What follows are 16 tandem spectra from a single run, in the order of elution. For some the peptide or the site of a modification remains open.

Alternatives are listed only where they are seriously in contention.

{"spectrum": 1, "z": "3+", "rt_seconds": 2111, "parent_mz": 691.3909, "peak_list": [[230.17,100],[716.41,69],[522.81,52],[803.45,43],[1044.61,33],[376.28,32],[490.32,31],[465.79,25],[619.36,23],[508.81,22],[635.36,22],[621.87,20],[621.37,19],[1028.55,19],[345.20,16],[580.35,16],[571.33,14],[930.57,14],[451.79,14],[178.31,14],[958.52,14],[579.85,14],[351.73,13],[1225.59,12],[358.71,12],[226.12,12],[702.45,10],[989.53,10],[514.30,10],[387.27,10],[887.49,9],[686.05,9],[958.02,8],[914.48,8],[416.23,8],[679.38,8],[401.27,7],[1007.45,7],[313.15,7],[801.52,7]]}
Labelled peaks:
int PQ: 226.12
whole tag: 230.17
int PQS: 313.15
b1: 345.20
b2 2+: 351.73
y4 2+: 358.71
y1: 376.28
b3 2+: 401.27
b4 2+: 465.79
y2: 490.32
b5-NH3 2+: 514.30
b5 2+: 522.81
b6 2+: 571.33
y3: 619.36
b7 2+: 635.36
b2: 702.45
y4: 716.41
b3: 801.52
y5: 803.45
y6-NH3: 914.48
b4: 930.57
y7: 1028.55
b5: 1044.61
Putative peptide: [TMT6plex]-DK[TMT6plex]VENPQSPENK[TMT6plex] - firm, 99%
Cleavages seen: 11 of 11
Order taken from the database: none

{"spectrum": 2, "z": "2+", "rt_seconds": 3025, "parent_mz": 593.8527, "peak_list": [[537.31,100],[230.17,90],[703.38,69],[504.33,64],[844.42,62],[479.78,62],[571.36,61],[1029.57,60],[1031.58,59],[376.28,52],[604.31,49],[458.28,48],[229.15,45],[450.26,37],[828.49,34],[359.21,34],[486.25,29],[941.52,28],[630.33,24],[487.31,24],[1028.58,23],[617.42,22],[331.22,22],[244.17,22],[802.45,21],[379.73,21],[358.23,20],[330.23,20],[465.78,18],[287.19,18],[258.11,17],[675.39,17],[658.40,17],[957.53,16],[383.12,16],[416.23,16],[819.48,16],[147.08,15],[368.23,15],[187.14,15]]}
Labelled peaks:
y2: 229.15
whole tag: 230.17
a1: 331.22
b1: 359.21
y3-NH3: 368.23
b2: 416.23
b7 2+: 479.78
b4: 604.31
a5: 675.39
b5: 703.38
b6: 802.45
y8: 828.49
b7-NH3: 941.52
Putative peptide: [TMT6plex]-EGSTVVRPL - firm, 99%
Cleavages seen: 6 of 8
Peptide ends: one end was not made by the enzyme
Order taken from the database: S3-T4, P8-L9

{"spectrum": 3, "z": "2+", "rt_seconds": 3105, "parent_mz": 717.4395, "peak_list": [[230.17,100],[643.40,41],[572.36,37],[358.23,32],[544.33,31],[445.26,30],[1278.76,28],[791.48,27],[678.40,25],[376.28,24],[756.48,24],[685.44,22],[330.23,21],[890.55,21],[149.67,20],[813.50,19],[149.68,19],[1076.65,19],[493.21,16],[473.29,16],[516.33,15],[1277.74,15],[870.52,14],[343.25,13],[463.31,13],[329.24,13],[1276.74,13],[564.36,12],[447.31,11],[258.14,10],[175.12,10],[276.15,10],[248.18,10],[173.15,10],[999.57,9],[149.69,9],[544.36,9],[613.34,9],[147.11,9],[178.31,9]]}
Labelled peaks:
whole tag: 230.17
a1: 330.23
b1: 358.23
y1: 376.28
b2: 445.26
y2: 463.31
a3: 516.33
b3: 544.33
y3: 564.36
b4: 643.40
y4: 678.40
b5: 756.48
y5: 791.48
b6: 870.52
y6: 890.55
y8: 1076.65
Putative peptide: [TMT6plex]-QSVVINTSK[TMT6plex] - firm, 99%
Cleavages seen: 8 of 8
Peptide ends: one end was not made by the enzyme
Order taken from the database: none

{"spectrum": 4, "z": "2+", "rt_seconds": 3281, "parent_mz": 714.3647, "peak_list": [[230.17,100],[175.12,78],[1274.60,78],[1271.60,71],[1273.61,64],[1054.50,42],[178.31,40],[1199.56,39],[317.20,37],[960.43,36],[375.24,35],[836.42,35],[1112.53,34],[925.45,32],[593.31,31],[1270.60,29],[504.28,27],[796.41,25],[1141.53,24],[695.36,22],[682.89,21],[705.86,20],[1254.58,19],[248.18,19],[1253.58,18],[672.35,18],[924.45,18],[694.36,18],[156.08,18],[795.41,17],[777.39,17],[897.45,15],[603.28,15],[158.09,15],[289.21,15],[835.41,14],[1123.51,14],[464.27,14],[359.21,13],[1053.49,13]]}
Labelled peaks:
y1-NH3: 158.09
y1: 175.12
whole tag: 230.17
a1: 289.21
b1: 317.20
y3: 375.24
b2: 464.27
y4: 504.28
b3: 593.31
b4: 694.36
b5-H2O: 777.39
b5: 795.41
y7: 835.41
b6: 924.45
b7: 1053.49
Putative peptide: [TMT6plex]-SFETTEESLR - firm, 99%
Cleavages seen: 8 of 9
Peptide ends: one end was not made by the enzyme
Order taken from the database: S8-L9

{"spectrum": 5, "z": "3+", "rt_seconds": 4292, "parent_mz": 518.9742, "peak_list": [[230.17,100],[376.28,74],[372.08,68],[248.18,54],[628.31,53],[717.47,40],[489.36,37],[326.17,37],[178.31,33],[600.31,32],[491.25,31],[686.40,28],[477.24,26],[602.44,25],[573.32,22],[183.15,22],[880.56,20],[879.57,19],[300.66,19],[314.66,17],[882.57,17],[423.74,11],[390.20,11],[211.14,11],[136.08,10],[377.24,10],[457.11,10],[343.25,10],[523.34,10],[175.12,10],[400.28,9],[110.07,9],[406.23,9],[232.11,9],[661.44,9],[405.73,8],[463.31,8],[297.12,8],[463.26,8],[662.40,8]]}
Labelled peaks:
immonium H: 110.07
whole tag: 230.17
b3 2+: 314.66
int PLD: 326.17
y1: 376.28
b1: 390.20
a2: 463.26
b6 2+: 477.24
y2: 489.36
b2: 491.25
a3: 600.31
y3: 602.44
b3: 628.31
y4: 717.47
Putative peptide: [TMT6plex]-C[Carbamidomethyl]THPLDLLK[TMT6plex] - firm, 99%
Cleavages seen: 7 of 8
Peptide ends: one end was not made by the enzyme
Order taken from the database: P4-L5

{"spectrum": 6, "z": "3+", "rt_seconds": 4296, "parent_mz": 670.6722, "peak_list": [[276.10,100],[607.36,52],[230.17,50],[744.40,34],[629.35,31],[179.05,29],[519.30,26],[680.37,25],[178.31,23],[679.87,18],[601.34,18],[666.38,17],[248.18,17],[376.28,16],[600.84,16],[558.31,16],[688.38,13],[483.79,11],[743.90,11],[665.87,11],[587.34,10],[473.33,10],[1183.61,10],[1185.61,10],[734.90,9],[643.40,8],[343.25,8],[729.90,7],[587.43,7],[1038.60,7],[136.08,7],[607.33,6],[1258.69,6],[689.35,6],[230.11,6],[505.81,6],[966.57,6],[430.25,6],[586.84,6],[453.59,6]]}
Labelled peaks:
immonium Y: 136.08
y1: 179.05
whole tag: 230.17
y2: 276.10
b4 2+: 483.79
b5 2+: 519.30
b1: 587.43
b6 2+: 600.84
b6 2+ isotope: 601.34
b7 2+: 629.35
b8 2+: 679.87
b8 2+ isotope: 680.37
b9-H2O 2+: 734.90
b9 2+: 743.90
b4: 966.57
Putative peptide: [TMT6plex]-K[TMT6plex]YESAYGTQFTPC[Carbamidomethyl] - firm, 99%
Cleavages seen: 9 of 12
Peptide ends: one end was not made by the enzyme
Order taken from the database: Y2-S4, F10-T11

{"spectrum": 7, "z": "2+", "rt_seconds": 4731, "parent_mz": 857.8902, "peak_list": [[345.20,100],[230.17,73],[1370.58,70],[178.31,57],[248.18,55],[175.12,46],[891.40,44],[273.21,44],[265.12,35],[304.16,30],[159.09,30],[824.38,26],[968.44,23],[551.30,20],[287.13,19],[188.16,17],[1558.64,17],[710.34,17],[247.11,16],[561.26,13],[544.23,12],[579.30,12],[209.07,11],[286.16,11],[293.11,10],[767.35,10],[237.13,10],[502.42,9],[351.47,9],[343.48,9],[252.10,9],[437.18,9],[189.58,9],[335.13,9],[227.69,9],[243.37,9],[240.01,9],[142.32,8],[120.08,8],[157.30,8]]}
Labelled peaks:
immonium F: 120.08
immonium W: 159.09
y1: 175.12
whole tag: 230.17
y2-NH3: 287.13
y2: 304.16
b1: 345.20
y5-NH3: 544.23
a3: 551.30
y5: 561.26
b3: 579.30
b4: 710.34
b5: 824.38
y8: 891.40
b7: 968.44
y12: 1370.58
Putative peptide: [TMT6plex]-N[Deamidated]SFMNGSWGAEER - firm, 99%
Cleavages seen: 8 of 12
Order taken from the database: S2-F3, G6-S7, G9-E11

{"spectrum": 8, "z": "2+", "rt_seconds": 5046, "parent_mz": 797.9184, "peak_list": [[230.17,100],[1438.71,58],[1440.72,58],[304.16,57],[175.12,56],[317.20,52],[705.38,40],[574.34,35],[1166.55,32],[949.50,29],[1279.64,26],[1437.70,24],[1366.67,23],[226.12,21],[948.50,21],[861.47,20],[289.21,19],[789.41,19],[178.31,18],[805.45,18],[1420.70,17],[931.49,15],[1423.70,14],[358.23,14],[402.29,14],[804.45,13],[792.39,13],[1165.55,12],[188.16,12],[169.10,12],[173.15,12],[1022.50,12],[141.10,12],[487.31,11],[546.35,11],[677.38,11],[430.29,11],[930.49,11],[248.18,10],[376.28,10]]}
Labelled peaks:
y1: 175.12
whole tag: 230.17
a1: 289.21
y2: 304.16
b1: 317.20
a2: 402.29
b2: 430.29
b3: 487.31
a4: 546.35
b4: 574.34
a5: 677.38
b5: 705.38
b6: 804.45
b7: 861.47
b8-H2O: 930.49
b8: 948.50
y11: 1165.55
Putative peptide: [TMT6plex]-SLGSMVGSITEER - firm, 99%
Cleavages seen: 10 of 12
Peptide ends: one end was not made by the enzyme
Order taken from the database: I9-E11

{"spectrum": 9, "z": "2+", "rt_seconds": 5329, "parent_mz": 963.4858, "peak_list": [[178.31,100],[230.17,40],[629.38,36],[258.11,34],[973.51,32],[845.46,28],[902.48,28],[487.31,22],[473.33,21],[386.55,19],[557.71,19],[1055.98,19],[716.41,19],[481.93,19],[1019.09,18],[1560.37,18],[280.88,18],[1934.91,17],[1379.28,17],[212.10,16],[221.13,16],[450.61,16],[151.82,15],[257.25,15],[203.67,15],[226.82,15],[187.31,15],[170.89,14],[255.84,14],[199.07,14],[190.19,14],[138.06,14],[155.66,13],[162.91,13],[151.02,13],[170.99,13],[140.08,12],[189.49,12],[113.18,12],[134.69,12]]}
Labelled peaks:
whole tag: 230.17
b5: 629.38
b6: 716.41
b7: 845.46
b8: 902.48
b9: 973.51
Putative peptide: [TMT6plex]-AIGSASEGAQSSLQEVY - fair, 70%

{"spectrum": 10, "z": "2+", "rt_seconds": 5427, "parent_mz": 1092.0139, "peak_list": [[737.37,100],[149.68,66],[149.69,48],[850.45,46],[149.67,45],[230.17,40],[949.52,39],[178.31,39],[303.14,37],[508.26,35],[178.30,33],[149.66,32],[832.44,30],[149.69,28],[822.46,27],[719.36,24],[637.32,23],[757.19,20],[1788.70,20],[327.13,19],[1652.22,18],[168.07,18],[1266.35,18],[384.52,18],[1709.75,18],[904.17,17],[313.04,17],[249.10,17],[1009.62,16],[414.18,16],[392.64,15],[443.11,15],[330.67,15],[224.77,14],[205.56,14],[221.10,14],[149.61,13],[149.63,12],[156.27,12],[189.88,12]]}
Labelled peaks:
whole tag: 230.17
y2: 303.14
y3-NH3: 414.18
b2: 508.26
b5-H2O: 719.36
b5: 737.37
a6: 822.46
b6-H2O: 832.44
b6: 850.45
b7: 949.52
Putative peptide: [TMT6plex]-YDGATIVPGDQGADYQHF - good, 90%
Cleavages seen: 5 of 17
Peptide ends: one end was not made by the enzyme
Order taken from the database: Y1-D2, G3-T5, P8-Q16, H17-F18

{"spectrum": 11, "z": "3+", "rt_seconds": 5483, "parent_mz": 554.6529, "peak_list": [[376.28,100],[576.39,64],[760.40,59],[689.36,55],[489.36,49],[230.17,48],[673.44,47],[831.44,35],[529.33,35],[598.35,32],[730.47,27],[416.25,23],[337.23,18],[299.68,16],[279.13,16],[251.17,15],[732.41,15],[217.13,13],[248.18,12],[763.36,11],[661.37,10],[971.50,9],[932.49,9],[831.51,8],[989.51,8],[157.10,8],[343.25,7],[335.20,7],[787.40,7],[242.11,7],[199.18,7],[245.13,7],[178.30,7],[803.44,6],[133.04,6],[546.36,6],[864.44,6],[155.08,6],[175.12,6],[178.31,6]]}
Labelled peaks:
immonium C(cam): 133.04
int GP: 155.08
whole tag: 230.17
int GPS: 242.11
y4 2+: 337.23
y1: 376.28
b1: 416.25
y2: 489.36
b2: 529.33
y3: 576.39
a3: 661.37
y4: 673.44
b3: 689.36
y5: 730.47
a4: 732.41
b4: 760.40
a5: 803.44
b5: 831.44
y6: 831.51
b6: 932.49
b7-H2O: 971.50
b7: 989.51
Putative peptide: [TMT6plex]-WLC[Carbamidomethyl]AATGPSIK[TMT6plex] - firm, 99%
Cleavages seen: 10 of 10
Peptide ends: one end was not made by the enzyme
Order taken from the database: none

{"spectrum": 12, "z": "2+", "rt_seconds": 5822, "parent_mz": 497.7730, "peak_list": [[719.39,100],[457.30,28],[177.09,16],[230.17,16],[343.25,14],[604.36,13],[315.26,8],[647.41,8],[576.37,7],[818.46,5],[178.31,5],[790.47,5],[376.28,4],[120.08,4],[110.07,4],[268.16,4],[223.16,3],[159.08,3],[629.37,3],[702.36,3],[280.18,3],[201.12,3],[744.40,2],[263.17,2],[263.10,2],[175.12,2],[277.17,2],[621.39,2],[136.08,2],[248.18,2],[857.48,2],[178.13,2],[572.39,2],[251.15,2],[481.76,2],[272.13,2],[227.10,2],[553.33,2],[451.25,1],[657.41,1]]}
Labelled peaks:
immonium F: 120.08
y2-H2O: 159.08
y2: 177.09
int VT: 201.12
whole tag: 230.17
int FD: 263.10
a1: 315.26
b1: 343.25
b2: 457.30
a3: 576.37
b3: 604.36
b4-NH3: 702.36
b4: 719.39
a5: 790.47
b5: 818.46
Putative peptide: [TMT6plex]-INFDVTG - good, 95%
Cleavages seen: 5 of 6
Peptide ends: one end was not made by the enzyme
Order taken from the database: T6-G7

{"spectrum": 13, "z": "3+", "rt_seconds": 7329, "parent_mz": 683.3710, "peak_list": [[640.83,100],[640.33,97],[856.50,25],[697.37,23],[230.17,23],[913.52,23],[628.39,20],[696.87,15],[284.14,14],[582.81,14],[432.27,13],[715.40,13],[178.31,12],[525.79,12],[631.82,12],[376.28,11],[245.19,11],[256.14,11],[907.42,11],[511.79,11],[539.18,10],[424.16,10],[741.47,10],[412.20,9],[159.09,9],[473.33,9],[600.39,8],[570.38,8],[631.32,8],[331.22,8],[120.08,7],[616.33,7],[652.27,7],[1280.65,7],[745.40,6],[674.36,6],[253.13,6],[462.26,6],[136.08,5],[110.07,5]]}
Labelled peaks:
immonium H: 110.07
immonium W: 159.09
whole tag: 230.17
y2: 245.19
int PW-CO: 256.14
int PW: 284.14
b1: 331.22
int PWQ: 412.20
int DGHN: 424.16
b2: 432.27
b8 2+: 525.79
b9 2+: 582.81
a4: 600.39
b4: 628.39
b10-H2O 2+: 631.32
b10-NH3 2+: 631.82
b10 2+: 640.33
b10 2+ isotope: 640.83
b11 2+: 696.87
b11 2+ isotope: 697.37
b5: 741.47
b12 2+: 745.40
b6: 856.50
b7: 913.52
Putative peptide: [TMT6plex]-TTPVIDGHNDLPWQLL - firm, 99%
Cleavages seen: 12 of 15
Peptide ends: one end was not made by the enzyme
Order taken from the database: P3-V4, W13-Q14

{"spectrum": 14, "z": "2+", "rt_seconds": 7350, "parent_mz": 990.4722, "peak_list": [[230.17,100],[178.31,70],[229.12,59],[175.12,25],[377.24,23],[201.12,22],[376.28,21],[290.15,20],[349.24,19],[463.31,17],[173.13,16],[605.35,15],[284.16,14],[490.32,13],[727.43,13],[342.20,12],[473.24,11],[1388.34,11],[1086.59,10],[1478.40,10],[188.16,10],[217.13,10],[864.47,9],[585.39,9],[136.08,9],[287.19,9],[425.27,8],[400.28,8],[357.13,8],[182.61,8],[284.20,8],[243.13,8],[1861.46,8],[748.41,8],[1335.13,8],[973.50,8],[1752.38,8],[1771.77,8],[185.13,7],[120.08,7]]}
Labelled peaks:
immonium F: 120.08
y1: 175.12
whole tag: 230.17
y2: 290.15
a1: 349.24
b1: 377.24
b2: 490.32
b3: 605.35
b6: 864.47
Putative peptide: [TMT6plex]-FLDTTGFSFLGC[Carbamidomethyl]DDR - good, 90%
Cleavages seen: 6 of 14
Peptide ends: one end was not made by the enzyme
Order taken from the database: T4-G6, F7-D13

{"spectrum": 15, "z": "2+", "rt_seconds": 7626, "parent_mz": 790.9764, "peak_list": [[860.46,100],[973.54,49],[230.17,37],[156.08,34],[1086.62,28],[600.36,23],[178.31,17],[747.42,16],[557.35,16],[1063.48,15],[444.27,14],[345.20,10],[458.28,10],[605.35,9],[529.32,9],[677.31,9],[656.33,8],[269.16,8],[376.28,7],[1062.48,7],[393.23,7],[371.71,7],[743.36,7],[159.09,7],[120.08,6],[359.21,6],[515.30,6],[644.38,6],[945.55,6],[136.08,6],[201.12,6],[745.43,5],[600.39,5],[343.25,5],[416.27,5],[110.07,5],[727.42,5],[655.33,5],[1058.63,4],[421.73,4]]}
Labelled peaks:
immonium H: 110.07
y1: 156.08
int LS: 201.12
whole tag: 230.17
y2: 269.16
b1: 345.20
a2: 416.27
b2: 444.27
b3: 557.35
b4: 644.38
b5-H2O: 727.42
b5: 745.43
b6: 860.46
a7: 945.55
b7: 973.54
a8: 1058.63
b8: 1086.62
Putative peptide: [TMT6plex]-DVLSTDILILIH - firm, 99%
Cleavages seen: 10 of 11
Peptide ends: one end was not made by the enzyme
Order taken from the database: none

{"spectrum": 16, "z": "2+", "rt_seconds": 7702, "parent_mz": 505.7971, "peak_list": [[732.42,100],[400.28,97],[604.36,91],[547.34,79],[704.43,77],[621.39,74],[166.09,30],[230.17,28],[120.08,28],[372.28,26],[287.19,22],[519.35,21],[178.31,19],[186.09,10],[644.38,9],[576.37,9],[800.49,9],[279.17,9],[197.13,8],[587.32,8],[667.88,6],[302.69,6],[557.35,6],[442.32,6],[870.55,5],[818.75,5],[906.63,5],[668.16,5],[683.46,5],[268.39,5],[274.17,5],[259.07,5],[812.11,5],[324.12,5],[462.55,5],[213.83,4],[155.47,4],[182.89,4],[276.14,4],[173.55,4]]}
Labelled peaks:
immonium F: 120.08
y1: 166.09
int GQ: 186.09
whole tag: 230.17
y2: 279.17
b1: 287.19
a2: 372.28
b2: 400.28
a3: 519.35
b3: 547.34
a4: 576.37
b4: 604.36
a5: 704.43
b5: 732.42
Putative peptide: [TMT6plex]-GLFGQLF - firm, 99%
Cleavages seen: 6 of 6
Peptide ends: one end was not made by the enzyme
Order taken from the database: none

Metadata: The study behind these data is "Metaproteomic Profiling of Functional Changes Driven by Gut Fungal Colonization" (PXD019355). Species sampled: Mus musculus. Recorded for this sample: material: jejunal tissue. The proteins underwent trypsin digestion. Fragment spectra were generated by HCD and measured on Orbitrap Fusion Lumos.